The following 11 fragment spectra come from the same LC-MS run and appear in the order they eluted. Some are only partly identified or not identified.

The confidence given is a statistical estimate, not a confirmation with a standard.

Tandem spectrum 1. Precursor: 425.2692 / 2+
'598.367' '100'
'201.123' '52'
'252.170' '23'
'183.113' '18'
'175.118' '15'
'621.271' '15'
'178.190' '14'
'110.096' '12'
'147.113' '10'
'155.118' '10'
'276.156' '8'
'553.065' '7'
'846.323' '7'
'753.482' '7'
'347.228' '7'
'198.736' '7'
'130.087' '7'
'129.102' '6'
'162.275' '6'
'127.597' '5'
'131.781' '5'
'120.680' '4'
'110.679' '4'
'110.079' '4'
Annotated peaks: no assignments
Best match: no reliable match

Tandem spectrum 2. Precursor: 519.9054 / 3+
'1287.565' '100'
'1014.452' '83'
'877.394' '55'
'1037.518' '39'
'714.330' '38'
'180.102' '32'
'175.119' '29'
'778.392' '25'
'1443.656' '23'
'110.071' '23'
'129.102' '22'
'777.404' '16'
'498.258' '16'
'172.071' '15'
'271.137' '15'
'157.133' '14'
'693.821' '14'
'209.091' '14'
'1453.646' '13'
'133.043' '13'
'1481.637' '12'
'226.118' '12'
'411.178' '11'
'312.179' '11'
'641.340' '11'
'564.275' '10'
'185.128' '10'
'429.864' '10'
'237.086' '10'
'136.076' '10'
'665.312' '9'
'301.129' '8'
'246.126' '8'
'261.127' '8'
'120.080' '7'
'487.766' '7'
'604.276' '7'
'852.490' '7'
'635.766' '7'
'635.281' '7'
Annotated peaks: y1 = 175.119, y2 = 312.179, y3 = 498.258, y5 = 714.330, y6 = 877.394, y7 = 1014.452, y8 2+ = 564.275, y9 = 1287.565, y10 2+ = 693.821, y11 = 1443.656, b2 = 172.071, b3 = 271.137, y9-H2O 2+ = 635.281, int(HY) = 301.129, int(C(cam)LH) = 411.178, imm H = 110.071, imm C(cam) = 133.043, imm Y = 136.076
Best match: NGVC(cam)LHYSEWHR
Confidence in the match: almost certain
Elemental formula: C68H96N22O19S | Calculated mass: 1556.6943 Da | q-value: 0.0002 | Residues the ladder does not order: S8-E9

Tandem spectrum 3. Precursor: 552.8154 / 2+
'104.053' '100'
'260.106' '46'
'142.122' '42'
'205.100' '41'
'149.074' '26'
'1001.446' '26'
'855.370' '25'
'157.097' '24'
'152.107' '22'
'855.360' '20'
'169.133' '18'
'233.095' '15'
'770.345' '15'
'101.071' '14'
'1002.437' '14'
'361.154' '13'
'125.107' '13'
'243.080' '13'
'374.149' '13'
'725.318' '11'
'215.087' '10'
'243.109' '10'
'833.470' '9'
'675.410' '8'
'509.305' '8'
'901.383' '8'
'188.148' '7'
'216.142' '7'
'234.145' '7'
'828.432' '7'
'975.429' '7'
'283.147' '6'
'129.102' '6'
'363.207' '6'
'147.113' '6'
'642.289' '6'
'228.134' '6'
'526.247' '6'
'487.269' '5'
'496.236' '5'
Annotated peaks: y1 = 147.113, y2 = 234.145, y7 = 675.410, y9 = 833.470, y1-H2O = 129.102, y11-H2O 2+ = 487.269
Best match: LGTGTTAGLVSK
Confidence in the match: highly likely
Elemental formula: C47H85N13O17 | Calculated mass: 1103.6186 Da | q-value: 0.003 | Residues the ladder does not order: L1-T3, G4-T5, T6-V10

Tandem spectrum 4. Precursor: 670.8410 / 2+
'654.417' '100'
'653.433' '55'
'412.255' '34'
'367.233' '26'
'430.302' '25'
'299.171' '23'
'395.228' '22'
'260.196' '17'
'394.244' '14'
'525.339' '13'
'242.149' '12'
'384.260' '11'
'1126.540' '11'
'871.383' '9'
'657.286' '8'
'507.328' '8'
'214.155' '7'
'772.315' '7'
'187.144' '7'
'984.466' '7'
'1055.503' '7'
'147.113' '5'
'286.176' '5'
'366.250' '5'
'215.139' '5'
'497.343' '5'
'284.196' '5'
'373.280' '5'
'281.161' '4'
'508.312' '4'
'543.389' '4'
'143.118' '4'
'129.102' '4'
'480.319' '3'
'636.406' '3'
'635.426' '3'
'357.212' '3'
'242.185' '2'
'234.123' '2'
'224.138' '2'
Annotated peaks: y5 = 657.286, y6 = 772.315, y7 = 871.383, y8 = 984.466, y9 = 1055.503, y10 = 1126.540, b2 = 215.139, b3 = 286.176, b4 = 357.212, a2 = 187.144
Best match: TLAALVDHC(cam)QGR
Confidence in the match: highly likely
Elemental formula: C55H93N19O18S | Calculated mass: 1339.6667 Da | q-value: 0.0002 | Residues the ladder does not order: T1-L2, H8-R12

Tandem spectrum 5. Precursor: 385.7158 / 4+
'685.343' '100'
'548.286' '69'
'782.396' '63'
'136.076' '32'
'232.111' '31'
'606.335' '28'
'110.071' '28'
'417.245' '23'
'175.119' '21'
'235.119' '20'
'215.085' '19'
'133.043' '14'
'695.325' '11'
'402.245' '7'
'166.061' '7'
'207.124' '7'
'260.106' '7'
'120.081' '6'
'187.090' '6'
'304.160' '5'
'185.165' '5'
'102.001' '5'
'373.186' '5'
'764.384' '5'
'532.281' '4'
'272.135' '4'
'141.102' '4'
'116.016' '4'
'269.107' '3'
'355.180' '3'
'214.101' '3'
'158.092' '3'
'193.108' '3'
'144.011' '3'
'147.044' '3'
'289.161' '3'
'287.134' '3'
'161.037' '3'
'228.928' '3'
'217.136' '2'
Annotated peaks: no assignments
Best match: no peptide assigned

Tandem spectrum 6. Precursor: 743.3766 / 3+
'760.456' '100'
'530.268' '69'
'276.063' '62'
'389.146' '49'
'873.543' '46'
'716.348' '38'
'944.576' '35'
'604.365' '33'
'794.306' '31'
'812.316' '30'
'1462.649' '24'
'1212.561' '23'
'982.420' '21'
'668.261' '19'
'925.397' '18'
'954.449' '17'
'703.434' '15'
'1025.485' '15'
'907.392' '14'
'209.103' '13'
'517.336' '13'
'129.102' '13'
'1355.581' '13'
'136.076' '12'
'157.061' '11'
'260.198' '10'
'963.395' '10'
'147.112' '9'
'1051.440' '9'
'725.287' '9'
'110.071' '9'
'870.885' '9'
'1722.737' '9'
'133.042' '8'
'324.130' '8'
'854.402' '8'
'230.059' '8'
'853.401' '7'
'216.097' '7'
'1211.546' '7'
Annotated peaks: y1 = 147.112, y2 = 260.198, y5 = 517.336, y6 = 604.365, y7 = 703.434, y8 = 760.456, y9 = 873.543, y10 = 944.576, b2 = 209.103, b3 = 324.130, b7 = 668.261, b8 = 725.287, b9 = 812.316, b10 = 925.397, b11 = 982.420, b15 = 1355.581, y1-H2O = 129.102, b9-H2O = 794.306, b10-H2O = 907.392, b12-H2O = 1051.440, int(SQ) = 216.097, imm H = 110.071
Best match: AHDSAGEGSLGSSQALGVSSGLLK
Confidence in the match: almost certain
Elemental formula: C92H154N28O36 | Calculated mass: 2227.1081 Da | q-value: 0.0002 | Residues the ladder does not order: A1-H2, S4-E7, S12-Q14, S20-L22

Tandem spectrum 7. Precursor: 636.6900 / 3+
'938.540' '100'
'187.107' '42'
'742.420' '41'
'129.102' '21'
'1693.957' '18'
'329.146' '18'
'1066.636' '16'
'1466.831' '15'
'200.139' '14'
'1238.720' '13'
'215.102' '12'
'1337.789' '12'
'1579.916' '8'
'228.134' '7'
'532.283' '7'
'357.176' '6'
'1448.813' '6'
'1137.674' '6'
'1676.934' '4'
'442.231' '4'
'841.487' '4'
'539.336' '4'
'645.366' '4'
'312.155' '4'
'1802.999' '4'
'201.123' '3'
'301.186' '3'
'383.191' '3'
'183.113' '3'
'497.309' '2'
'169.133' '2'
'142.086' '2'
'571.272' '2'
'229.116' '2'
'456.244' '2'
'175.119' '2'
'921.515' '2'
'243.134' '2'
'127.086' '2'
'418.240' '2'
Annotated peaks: y1 = 175.119, y4 = 418.240, y5 = 532.283, y6 = 645.366, y7 = 742.420, y8 = 841.487, y9 = 938.540, y10 = 1066.636, y11 = 1137.674, y12 = 1238.720, y13 = 1337.789, y14 = 1466.831, y15 = 1579.916, y16 = 1693.957, b2 = 215.102, b3 = 329.146, b4 = 442.231, b5 = 571.272, y9-NH3 = 921.515, y14-H2O = 1448.813, y16-NH3 = 1676.934, a2 = 187.107, int(VT-H2O) = 183.113, int(AK) = 200.139, int(VT) = 201.123, int(NL) = 228.134, int(EV) = 229.116, int(LE) = 243.134, int(TAK) = 301.186, int(NLE) = 357.176, int(VNLE) = 456.244
Best match: DVNLEVTAKPVPLNSGVR
Confidence in the match: almost certain
Elemental formula: C83H142N24O27 | Calculated mass: 1907.0476 Da | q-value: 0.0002 | Residues the ladder does not order: D1-V2, S15-V17

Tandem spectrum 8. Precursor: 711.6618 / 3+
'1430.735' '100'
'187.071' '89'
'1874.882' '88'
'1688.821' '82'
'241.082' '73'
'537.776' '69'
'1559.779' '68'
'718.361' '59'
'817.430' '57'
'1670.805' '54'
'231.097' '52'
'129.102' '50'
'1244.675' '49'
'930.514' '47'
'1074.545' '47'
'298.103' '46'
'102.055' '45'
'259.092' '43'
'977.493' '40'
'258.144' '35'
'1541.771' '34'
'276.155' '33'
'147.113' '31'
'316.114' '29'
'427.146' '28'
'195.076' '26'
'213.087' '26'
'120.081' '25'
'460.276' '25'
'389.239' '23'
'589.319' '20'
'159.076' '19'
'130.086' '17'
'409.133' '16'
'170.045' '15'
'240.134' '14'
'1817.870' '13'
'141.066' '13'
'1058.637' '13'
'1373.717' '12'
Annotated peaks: y1 = 147.113, y2 = 276.155, y3 = 389.239, y4 = 460.276, y5 = 589.319, y6 = 718.361, y7 = 817.430, y8 = 930.514, y11 = 1244.675, y12 = 1373.717, y13 = 1430.735, y14 = 1559.779, y15 = 1688.821, y16 = 1817.870, y17 = 1874.882, b2 = 259.092, b3 = 316.114, y1-H2O = 129.102, y1-NH3 = 130.086, y2-H2O = 258.144, y14-H2O = 1541.771, y15-H2O = 1670.805, b2-H2O = 241.082, b3-H2O = 298.103, b4-H2O = 427.146, a1 = 102.055, a2 = 231.097, int(EG-CO) = 159.076, int(EG) = 187.071
Best match: EEGEEEGEGEKLVEEALEK
Confidence in the match: almost certain
Elemental formula: C88H141N21O40 | Calculated mass: 2131.9645 Da | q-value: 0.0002 | Residues the ladder does not order: G9-K11

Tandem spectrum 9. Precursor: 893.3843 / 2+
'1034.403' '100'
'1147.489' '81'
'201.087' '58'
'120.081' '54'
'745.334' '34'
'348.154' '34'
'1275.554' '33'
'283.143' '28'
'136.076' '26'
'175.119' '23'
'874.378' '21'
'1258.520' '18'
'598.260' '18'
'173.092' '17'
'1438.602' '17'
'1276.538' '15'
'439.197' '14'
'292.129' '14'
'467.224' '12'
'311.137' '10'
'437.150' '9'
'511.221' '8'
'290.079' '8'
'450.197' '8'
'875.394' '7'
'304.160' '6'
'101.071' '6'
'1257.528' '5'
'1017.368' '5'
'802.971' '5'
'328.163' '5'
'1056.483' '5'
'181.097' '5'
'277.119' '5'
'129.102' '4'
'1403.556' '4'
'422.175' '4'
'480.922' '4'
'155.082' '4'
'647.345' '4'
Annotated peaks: y1 = 175.119, y2 = 304.160, y3 = 467.224, y4 = 598.260, y5 = 745.334, y6 = 874.378, y7 = 1034.403, y8 = 1147.489, y9 = 1275.554, y10 = 1438.602, b2 = 201.087, b3 = 348.154, b4 = 511.221, y3-NH3 = 450.197, y7-NH3 = 1017.368, y9-H2O = 1257.528, y9-NH3 = 1258.520, a2 = 173.092, int(EF) = 277.119, int(FY-CO) = 283.143, int(C(cam)E) = 290.079, int(YQ) = 292.129, int(FY) = 311.137, int(C(cam)EF) = 437.150, int(FYQ) = 439.197, imm Q = 101.071, imm F = 120.081, imm Y = 136.076
Best match: AEFYQIC(cam)EFMYER
Confidence in the match: almost certain
Elemental formula: C81H112N18O24S2 | Calculated mass: 1784.7538 Da | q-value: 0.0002 | Residues the ladder does not order: A1-E2

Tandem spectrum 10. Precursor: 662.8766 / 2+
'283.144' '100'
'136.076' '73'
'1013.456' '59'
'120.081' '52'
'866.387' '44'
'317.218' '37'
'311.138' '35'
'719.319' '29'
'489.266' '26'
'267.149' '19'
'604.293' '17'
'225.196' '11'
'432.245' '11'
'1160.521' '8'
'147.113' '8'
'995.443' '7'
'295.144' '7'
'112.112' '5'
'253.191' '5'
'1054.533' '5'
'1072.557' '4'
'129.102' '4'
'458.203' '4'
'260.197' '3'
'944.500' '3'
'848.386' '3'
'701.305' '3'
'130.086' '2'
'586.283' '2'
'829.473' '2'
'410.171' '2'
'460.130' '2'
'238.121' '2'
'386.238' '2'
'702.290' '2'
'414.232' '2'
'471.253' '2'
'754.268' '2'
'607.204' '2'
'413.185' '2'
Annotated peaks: no assignments
Best match: no confident match

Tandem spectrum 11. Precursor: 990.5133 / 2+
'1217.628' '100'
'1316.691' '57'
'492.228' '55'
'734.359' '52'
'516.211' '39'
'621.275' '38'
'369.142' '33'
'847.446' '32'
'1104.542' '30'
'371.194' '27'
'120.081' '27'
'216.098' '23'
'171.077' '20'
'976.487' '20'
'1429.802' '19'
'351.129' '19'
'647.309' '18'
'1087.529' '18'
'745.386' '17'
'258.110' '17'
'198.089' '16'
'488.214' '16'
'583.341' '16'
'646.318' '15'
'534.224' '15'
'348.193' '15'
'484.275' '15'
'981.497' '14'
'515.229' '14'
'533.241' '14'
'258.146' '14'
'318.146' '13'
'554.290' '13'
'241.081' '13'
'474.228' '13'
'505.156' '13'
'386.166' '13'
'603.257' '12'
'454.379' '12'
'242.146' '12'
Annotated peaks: y4 = 492.228, y5 = 621.275, y6 = 734.359, y7 = 847.446, y8 = 976.487, y9 = 1104.542, y10 = 1217.628, y11 = 1316.691, y12 = 1429.802, b2 = 216.098, y2-H2O = 258.146, y4-H2O = 474.228, y5-H2O = 603.257, y9-NH3 = 1087.529, b2-H2O = 198.089, b4-H2O = 386.166, b5-H2O = 533.241, b5-NH3 = 534.224, b6-H2O = 646.318, b6-NH3 = 647.309, b7-H2O = 745.386, parent-H2O 2+ = 981.497, int(QE) = 258.110, int(SFL) = 348.193, int(LQE) = 371.194, int(LQEI) = 484.275, imm F = 120.081
Best match: QSTSFLVLQEILESEEK
Confidence in the match: almost certain
Elemental formula: C87H142N20O32 | Calculated mass: 1979.0099 Da | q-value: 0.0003 | Residues the ladder does not order: Q1-S2, T3-F5, S14-K17

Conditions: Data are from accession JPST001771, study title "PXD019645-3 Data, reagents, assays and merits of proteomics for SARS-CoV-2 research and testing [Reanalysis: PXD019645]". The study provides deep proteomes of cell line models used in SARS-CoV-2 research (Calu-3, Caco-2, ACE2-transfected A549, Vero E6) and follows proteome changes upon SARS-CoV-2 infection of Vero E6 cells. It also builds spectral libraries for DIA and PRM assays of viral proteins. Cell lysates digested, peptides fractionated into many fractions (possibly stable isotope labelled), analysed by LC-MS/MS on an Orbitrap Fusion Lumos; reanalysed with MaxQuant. Sample details: material: cells. The peptides come from proteins digested with trypsin. Source instrument: Orbitrap Fusion Lumos.